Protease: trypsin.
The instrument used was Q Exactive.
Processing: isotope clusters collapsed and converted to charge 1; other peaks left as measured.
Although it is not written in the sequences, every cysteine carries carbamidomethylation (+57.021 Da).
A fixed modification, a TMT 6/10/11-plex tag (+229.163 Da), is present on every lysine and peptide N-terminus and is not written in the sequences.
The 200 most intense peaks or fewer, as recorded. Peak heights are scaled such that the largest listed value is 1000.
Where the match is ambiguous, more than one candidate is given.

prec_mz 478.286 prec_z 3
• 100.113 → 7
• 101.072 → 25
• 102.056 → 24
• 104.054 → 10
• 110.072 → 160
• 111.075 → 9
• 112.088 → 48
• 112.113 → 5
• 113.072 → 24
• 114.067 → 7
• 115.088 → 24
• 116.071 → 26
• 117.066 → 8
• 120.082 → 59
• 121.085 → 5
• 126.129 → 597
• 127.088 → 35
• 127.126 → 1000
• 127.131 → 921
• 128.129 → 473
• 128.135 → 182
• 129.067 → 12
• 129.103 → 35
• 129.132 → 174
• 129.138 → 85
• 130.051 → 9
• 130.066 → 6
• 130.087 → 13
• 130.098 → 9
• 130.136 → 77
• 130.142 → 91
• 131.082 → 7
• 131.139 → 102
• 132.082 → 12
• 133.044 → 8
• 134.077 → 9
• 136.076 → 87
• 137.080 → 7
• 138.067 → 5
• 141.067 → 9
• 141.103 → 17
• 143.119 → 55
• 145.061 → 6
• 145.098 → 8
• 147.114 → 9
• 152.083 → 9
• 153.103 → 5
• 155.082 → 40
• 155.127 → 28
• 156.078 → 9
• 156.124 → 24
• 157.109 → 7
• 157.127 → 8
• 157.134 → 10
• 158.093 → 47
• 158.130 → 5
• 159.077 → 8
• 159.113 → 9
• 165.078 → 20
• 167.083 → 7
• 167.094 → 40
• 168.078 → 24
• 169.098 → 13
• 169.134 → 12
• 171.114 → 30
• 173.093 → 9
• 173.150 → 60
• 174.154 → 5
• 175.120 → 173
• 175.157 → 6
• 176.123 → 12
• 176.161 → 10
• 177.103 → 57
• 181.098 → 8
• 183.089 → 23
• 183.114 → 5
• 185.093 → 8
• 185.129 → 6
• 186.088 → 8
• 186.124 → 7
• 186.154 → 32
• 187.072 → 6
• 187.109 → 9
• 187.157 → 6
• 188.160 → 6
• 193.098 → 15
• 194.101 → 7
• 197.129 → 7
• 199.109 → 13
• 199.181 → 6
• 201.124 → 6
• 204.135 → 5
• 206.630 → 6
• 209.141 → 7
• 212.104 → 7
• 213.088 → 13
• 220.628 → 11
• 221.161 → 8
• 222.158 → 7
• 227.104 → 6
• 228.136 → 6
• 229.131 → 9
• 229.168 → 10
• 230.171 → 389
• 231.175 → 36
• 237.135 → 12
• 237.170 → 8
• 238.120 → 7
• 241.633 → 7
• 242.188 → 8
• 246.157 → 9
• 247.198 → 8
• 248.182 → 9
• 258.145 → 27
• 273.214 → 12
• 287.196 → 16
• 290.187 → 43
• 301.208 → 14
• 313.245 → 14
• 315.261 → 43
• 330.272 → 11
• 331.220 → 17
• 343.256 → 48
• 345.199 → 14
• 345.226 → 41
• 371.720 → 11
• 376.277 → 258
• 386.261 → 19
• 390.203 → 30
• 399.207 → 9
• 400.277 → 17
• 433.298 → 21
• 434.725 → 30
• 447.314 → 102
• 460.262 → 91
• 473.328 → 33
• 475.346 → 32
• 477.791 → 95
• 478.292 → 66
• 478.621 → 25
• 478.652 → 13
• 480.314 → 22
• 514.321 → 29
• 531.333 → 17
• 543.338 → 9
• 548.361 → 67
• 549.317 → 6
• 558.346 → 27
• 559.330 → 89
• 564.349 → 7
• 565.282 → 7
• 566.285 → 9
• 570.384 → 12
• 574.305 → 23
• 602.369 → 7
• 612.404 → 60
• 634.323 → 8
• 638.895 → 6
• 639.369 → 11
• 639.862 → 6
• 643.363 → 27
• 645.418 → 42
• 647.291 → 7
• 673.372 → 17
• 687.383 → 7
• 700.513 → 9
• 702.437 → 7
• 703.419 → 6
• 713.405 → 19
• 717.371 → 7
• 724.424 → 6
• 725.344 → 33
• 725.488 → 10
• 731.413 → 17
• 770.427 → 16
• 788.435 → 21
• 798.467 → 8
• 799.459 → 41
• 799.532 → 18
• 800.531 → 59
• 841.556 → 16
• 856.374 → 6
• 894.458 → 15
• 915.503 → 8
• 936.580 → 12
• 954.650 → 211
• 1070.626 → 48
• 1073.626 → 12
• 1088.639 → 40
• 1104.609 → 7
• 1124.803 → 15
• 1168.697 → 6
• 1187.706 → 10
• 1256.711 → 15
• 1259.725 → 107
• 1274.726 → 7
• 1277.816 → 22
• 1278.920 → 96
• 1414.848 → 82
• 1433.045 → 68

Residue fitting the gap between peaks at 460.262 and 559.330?
The gap amounts to 99.068; the matching residue is valine (V) at residue mass 99.068.

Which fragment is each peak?
  376.277 y1
  447.314 y2
  548.361 y3
  645.418 y4
  702.437 y5
  331.220 b1
  460.262 b2
  559.330 b3
  731.413 b5
  788.435 b6
  713.405 b5-H2O
  770.427 b6-H2O
  531.333 a3
  703.419 a5
  102.056 imm E
  230.171 tag ion
  126.129 reporter ion
  127.126 reporter ion
  127.131 reporter ion
  128.129 reporter ion
  128.135 reporter ion
  129.132 reporter ion
  129.138 reporter ion
  130.136 reporter ion
  130.142 reporter ion
  131.139 reporter ion
  231.175 tag ion iso1

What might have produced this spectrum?
1. TEVATGPTAK (very high)

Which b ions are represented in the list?
b1, b2, b3, b5 and b6.

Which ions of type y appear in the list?
y1, y2, y3, y4 and y5.